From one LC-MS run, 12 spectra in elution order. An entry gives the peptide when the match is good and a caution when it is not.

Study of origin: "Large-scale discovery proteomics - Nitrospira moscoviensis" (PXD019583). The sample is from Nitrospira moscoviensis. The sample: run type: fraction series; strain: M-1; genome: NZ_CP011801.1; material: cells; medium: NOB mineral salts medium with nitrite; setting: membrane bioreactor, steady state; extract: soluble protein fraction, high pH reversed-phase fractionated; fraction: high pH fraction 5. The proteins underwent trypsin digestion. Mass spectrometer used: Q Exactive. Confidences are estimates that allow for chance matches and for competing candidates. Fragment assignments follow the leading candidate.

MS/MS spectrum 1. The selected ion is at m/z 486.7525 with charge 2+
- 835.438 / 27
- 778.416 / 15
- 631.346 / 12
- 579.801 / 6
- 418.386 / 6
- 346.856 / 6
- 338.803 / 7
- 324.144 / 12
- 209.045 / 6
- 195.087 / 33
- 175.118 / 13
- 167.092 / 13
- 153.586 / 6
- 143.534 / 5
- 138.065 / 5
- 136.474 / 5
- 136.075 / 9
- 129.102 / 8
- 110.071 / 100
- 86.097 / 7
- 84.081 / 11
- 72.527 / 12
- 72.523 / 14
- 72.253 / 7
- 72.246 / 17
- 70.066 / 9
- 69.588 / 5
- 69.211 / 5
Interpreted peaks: 110.071 imm(H), 167.092 a2, 175.118 y1, 195.087 b2, 324.144 b3-18, 631.346 y6, 778.416 y7, 835.438 y8
Plausible peptides:
1. HGFSVAQAR, firm
Share of listed intensity explained: 59% | From protein: Putative octaheme cytochrome c (NITMOv2_1281, A0A0K2GA08) | Protein positions: 216-224 | Species: Nitrospira moscoviensis

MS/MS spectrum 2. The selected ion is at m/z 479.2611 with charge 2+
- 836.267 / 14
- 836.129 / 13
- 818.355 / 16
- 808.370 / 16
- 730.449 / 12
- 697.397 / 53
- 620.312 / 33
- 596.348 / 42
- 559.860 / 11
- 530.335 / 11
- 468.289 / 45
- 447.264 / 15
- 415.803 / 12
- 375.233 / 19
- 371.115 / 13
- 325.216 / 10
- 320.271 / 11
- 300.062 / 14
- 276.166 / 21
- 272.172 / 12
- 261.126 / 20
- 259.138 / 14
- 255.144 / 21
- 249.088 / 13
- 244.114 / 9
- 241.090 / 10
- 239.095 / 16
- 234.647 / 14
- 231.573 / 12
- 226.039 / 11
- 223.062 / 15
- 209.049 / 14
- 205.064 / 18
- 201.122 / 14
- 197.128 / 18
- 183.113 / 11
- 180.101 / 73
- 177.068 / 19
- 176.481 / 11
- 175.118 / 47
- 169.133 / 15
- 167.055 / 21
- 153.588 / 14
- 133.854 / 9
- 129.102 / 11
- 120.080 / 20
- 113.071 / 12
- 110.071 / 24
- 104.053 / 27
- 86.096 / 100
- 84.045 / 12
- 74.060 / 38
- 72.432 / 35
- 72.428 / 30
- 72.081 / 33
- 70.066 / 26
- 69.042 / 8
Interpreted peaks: 70.066 imm(P), 72.081 imm(V), 74.060 imm(T), 86.096 imm(L/I), 104.053 imm(M), 175.118 y1, 197.128 b2-64, 234.647 y4^2+, 255.144 y2-17, 261.126 b2, 272.172 y2, 447.264 p-64^2+, 468.289 y4, 596.348 y6, 697.397 y7
Plausible peptides:
1. IM(ox)TGAPVPR, firm
Share of listed intensity explained: 42% | From protein: Molybdopterin molybdenumtransferase (moeA, A0A0K2GGH8) | Protein positions: 106-114 | Species: Nitrospira moscoviensis

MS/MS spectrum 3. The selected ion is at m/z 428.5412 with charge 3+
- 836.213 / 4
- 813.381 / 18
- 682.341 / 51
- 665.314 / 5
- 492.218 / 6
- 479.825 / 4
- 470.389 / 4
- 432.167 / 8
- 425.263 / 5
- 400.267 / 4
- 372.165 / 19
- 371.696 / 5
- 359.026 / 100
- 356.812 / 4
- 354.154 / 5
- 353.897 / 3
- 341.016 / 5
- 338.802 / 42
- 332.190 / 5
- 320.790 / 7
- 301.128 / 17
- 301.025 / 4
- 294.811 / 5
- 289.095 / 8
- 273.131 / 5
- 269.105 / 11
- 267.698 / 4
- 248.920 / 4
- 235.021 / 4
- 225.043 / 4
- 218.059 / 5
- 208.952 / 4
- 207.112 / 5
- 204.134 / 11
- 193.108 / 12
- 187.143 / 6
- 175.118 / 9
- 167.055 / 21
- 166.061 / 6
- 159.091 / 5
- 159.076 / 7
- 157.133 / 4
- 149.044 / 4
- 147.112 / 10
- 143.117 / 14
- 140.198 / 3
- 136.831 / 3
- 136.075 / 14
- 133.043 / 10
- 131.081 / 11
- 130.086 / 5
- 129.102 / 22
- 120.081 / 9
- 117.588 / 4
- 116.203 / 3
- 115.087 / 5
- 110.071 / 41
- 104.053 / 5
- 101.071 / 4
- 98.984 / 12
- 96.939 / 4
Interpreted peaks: 104.053 imm(M), 110.071 imm(H), 133.043 imm(C(cam)), 136.075 imm(Y), 143.117 a2, 175.118 y1, 372.165 internal-AYH, 425.263 y3, 432.167 internal-YHM, 665.314 y5-17, 682.341 y5, 813.381 y6
Plausible peptides:
1. VAYHMPC(cam)HLR, good
Share of listed intensity explained: 31% | From protein: Putative Fe-S oxidoreductase (NITMOv2_4340, A0A0K2GIF4) | Protein positions: 314-323 | Species: Nitrospira moscoviensis

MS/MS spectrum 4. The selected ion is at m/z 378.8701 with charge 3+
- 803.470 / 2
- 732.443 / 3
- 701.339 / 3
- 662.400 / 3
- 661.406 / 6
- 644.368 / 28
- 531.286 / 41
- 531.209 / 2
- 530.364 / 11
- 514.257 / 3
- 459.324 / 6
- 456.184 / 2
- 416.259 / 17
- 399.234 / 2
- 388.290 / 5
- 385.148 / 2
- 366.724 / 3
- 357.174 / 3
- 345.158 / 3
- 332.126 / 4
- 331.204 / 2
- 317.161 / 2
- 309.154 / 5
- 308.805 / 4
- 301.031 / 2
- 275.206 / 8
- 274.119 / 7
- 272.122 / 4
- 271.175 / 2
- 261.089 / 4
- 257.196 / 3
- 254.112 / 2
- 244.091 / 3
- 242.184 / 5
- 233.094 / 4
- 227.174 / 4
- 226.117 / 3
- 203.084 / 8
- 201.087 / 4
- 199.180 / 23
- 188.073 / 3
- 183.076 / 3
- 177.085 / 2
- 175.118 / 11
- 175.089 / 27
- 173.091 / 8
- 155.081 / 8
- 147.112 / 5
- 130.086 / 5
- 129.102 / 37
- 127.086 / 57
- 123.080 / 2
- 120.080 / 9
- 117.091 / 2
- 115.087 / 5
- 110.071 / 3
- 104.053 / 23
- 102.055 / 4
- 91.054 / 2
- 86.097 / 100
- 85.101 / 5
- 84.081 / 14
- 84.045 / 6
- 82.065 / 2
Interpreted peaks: 84.045 imm(E-18), 84.081 imm(K-17), 86.097 imm(L/I), 102.055 imm(E), 104.053 imm(M), 129.102 y1-18, 130.086 y1-17, 147.112 y1, 173.091 internal-EA-28, 175.089 a2, 183.076 internal-EA-18, 201.087 internal-EA, 203.084 b2, 233.094 internal-ME-28, 242.184 internal-LK, 254.112 internal-EAA-18, 257.196 y2-18, 261.089 internal-ME, 272.122 internal-EAA, 274.119 internal-AAM, 275.206 y2, 331.204 y6^2+, 332.126 b3, 345.158 internal-AAMA, 366.724 y7^2+, 385.148 b4-18, 388.290 y3, 456.184 b5-18, 459.324 y4, 530.364 y5, 661.406 y6, 732.443 y7, 803.470 y8
Plausible peptides:
1. AMEAAMAALKK, firm
Share of listed intensity explained: 56% | From protein: Putative Tol-Pal system protein YbgF (Modular protein) (NITMOv2_3694, A0A0K2GGL8) | Protein positions: 156-166 | Species: Nitrospira moscoviensis

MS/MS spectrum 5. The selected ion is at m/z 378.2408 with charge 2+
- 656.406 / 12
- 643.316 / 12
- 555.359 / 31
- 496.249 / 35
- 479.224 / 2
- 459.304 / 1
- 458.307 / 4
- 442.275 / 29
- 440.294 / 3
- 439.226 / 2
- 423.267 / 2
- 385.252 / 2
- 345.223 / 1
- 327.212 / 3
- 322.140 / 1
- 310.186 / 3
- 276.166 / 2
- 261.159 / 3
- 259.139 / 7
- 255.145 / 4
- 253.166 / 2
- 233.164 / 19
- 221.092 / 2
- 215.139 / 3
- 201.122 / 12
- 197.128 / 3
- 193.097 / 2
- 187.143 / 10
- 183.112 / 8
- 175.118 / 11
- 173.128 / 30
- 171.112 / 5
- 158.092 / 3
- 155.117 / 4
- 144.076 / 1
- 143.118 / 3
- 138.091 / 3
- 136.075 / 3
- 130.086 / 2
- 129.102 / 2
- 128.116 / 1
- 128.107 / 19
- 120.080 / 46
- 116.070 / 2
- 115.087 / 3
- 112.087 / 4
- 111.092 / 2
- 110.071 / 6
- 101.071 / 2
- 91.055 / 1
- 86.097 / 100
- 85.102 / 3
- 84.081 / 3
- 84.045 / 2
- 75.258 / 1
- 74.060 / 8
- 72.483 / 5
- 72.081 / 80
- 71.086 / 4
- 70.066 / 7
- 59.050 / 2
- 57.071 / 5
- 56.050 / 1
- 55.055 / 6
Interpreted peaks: 70.066 imm(P), 72.081 imm(V), 74.060 imm(T), 86.097 imm(L/I), 112.087 imm(R-17), 116.070 y1, 143.118 internal-LG-28, 171.112 internal-LG, 173.128 a2, 183.112 b2-18, 187.143 internal-TL-28, 197.128 internal-TL-18, 201.122 b2, 215.139 internal-TL, 255.145 y2-17, 327.212 internal-GLR, 385.252 y3, 440.294 internal-LGLR, 442.275 y4, 555.359 y5, 656.406 y6
Plausible peptides:
1. VTLGLRP, firm
Share of listed intensity explained: 59% | From protein: mRNA interferase (NITMOv2_3294, A0A0K2GGD1) | Protein positions: 106-112 | Species: Nitrospira moscoviensis

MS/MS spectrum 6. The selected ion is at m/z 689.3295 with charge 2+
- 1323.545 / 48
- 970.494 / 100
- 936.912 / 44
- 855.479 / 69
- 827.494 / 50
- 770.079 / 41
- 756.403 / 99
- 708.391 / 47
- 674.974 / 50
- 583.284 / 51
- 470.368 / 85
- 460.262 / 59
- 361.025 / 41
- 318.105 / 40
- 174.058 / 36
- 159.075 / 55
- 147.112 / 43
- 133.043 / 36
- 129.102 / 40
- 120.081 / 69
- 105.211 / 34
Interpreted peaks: 120.081 imm(F), 133.043 imm(C(cam)), 460.262 b4, 756.403 b8, 827.494 a9, 855.479 b9, 970.494 b10
Plausible peptides:
1. FGVRPGAAVDC(cam)SAA, good
Share of listed intensity explained: 42% | From protein: Adenosyl-chloride synthase (NITMOv2_3319, A0A0K2GGF8) | Protein positions: 253-266 | Species: Nitrospira moscoviensis

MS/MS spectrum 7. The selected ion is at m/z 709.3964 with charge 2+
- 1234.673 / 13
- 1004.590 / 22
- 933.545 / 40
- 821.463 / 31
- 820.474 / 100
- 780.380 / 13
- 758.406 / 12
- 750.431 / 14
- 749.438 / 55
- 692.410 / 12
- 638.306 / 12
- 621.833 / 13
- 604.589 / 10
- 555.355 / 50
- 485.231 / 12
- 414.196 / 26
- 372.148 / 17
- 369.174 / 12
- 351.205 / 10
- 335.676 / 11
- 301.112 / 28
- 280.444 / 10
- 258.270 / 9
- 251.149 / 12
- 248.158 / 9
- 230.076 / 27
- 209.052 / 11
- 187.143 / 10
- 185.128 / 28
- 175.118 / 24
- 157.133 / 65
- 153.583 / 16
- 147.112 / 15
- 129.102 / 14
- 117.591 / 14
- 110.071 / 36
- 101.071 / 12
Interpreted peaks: 110.071 imm(H), 157.133 a2, 175.118 y1, 185.128 b2, 230.076 internal-ND, 301.112 internal-NDA, 414.196 b4, 485.231 b5, 555.355 y5, 692.410 y6, 749.438 y7, 820.474 y8, 933.545 y9, 1004.590 y10
Plausible peptides:
1. ALNDAIAGHPVLAR, firm
Share of listed intensity explained: 64% | From protein: Orotate phosphoribosyltransferase (Modular protein) (NITMOv2_4557, A0A0K2GJ23) | Protein positions: 152-165 | Species: Nitrospira moscoviensis

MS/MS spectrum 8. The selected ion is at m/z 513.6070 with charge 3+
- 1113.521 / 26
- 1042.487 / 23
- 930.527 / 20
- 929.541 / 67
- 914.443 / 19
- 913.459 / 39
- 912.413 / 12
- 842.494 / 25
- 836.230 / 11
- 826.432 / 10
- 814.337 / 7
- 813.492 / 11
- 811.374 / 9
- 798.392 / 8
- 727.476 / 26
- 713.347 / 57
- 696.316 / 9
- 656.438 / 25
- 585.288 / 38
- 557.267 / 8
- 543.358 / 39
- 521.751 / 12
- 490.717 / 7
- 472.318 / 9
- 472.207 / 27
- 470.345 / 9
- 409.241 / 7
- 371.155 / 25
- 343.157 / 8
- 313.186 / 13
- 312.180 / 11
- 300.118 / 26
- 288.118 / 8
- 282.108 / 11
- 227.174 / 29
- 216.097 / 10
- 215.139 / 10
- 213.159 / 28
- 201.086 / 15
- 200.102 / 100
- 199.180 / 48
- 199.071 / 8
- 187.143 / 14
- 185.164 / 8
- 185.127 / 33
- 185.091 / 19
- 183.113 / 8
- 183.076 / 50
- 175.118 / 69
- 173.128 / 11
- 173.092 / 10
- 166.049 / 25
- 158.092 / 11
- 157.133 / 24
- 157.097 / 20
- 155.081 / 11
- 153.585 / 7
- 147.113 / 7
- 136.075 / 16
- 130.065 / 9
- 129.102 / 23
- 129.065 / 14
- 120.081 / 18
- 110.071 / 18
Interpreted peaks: 110.071 imm(H), 158.092 y1-17, 175.118 y1, 183.076 b2-17, 200.102 b2, 288.118 internal-AES, 312.180 y2, 313.186 b3, 409.241 b4-17, 472.207 y3, 521.751 y8^2+, 585.288 y4, 696.316 y5-17, 713.347 y5, 826.432 y6, 913.459 y7
Plausible peptides:
1. AQLLAESIQLC(cam)HR, firm
Share of listed intensity explained: 36% | From protein: YCII-related domain-containing protein (NITMOv2_0452, A0A0K2G7F5) | Protein positions: 23-35 | Species: Nitrospira moscoviensis

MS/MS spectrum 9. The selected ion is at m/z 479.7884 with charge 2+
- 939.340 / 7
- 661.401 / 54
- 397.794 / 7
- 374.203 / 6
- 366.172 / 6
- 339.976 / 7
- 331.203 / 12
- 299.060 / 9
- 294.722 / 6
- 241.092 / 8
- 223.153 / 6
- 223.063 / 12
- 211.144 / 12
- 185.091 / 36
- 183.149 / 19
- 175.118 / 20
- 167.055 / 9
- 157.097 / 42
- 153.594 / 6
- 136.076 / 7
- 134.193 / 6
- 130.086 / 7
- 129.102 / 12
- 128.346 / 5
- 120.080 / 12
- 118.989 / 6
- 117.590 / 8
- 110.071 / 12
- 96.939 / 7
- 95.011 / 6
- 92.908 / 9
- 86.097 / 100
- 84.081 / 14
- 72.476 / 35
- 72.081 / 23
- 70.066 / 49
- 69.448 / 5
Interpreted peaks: 70.066 imm(P), 86.097 imm(L/I), 136.076 imm(Y), 157.097 a2, 175.118 y1, 183.149 internal-PL-28, 185.091 b2, 211.144 internal-PL, 331.203 y5^2+, 661.401 y5
Plausible peptides:
1. SPLPIYLR, fair

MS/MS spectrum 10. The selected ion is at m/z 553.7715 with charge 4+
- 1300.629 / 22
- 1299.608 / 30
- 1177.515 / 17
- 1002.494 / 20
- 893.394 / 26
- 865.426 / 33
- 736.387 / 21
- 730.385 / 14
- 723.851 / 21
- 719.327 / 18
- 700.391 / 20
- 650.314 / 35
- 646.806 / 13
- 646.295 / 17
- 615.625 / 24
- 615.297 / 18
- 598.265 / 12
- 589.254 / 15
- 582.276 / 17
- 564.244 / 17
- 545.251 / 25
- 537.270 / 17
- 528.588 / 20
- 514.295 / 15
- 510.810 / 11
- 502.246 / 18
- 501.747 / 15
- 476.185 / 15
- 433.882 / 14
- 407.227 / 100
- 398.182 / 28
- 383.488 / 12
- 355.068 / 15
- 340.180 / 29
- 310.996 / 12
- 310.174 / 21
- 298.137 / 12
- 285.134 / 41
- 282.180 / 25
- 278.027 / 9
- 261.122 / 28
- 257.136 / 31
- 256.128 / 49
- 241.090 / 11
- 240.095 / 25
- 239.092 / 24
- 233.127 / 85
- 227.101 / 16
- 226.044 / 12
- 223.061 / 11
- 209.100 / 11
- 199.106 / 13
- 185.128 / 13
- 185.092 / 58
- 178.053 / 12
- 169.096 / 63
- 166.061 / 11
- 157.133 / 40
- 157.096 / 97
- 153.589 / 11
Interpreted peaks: 157.096 a2, 185.092 b2, 256.128 b3, 282.180 internal-PAL, 298.137 internal-PEA, 310.174 y2, 398.182 internal-PYH, 407.227 y3, 433.882 y11^3+, 501.747 y8^2+, 502.246 y8^2+ M+1, 528.588 y13^3+, 537.270 y9^2+, 545.251 internal-PYHF, 564.244 internal-PEAHE, 615.297 y15^3+, 650.314 y11^2+, 723.851 y12^2+, 736.387 y6, 865.426 y7, 1002.494 y8, 1299.608 y11
Plausible peptides:
1. SPALPYHFPEAHESLEPYK, firm
Share of listed intensity explained: 47% | From protein: N-acetyl-gamma-glutamyl-phosphate reductase (argC, A0A0K2GB54) | Protein positions: 189-207 | Species: Nitrospira moscoviensis

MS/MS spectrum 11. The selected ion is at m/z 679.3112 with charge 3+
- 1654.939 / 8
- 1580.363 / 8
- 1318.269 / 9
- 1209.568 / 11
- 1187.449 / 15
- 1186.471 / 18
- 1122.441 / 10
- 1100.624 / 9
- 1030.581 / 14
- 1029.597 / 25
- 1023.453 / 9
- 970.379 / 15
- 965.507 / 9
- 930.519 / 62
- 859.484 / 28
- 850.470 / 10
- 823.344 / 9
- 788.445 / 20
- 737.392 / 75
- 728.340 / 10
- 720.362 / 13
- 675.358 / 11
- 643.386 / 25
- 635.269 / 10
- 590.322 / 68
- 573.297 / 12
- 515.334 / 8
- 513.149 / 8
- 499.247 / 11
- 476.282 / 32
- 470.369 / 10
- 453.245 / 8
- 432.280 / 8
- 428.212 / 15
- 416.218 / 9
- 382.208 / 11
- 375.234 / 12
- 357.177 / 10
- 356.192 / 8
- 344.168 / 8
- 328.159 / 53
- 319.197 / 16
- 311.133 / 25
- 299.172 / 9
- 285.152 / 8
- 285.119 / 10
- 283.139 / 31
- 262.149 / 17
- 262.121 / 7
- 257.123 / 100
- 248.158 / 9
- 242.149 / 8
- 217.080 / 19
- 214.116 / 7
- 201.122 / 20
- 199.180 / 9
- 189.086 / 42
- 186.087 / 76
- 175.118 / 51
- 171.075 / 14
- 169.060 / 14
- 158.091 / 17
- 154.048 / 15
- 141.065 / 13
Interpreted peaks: 158.091 y1-17, 175.118 y1, 189.086 a2, 217.080 b2, 262.149 y2, 375.234 y3, 476.282 y4, 573.297 y5-17, 590.322 y5, 720.362 y6-17, 737.392 y6, 850.470 y7, 965.507 y8, 1186.471 b10, 1209.568 y10
Plausible peptides:
1. SEM(ox)STFKDEDIFNTISR, firm
Share of listed intensity explained: 32% | From protein: Putative dihem cytochrome c (NITMOv2_0741, A0A0K2G990) | Protein positions: 73-89 | Species: Nitrospira moscoviensis
Probably co-isolated: ANAAVAALNELATK (2+), giving 186.087 b2, 248.158 y2, 257.123 b3, 319.197 y3, 328.159 b4, 432.280 y4, 788.445 y7, 859.484 y8, 930.519 y9, 1100.624 y11

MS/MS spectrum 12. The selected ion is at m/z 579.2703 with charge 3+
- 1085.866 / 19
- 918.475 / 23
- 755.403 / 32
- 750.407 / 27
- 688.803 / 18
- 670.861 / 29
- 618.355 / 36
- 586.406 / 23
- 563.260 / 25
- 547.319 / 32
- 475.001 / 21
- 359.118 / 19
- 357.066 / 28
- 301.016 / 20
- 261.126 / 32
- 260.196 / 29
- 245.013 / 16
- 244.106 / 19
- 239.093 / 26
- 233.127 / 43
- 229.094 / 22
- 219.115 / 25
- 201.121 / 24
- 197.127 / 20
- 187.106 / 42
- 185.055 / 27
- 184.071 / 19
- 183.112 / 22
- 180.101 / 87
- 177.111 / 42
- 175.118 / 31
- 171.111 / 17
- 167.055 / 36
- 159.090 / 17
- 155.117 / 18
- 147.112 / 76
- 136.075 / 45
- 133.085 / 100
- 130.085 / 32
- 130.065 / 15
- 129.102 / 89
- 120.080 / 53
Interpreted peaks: 120.080 imm(F), 129.102 y1-18, 130.085 y1-17, 147.112 y1, 197.127 b2-64, 233.127 a2, 260.196 y2, 261.126 b2, 359.118 internal-DEN, 618.355 y5-17, 688.803 y11^2+, 750.407 y6
Plausible peptides:
1. IM(ox)VDENMHDIDFLK, good
Share of listed intensity explained: 35% | From protein: Putative Nitrite oxidoreductase, alpha subunit (NITMOv2_4538, A0A0K2GJY5) | Protein positions: 366-379 | Species: Nitrospira moscoviensis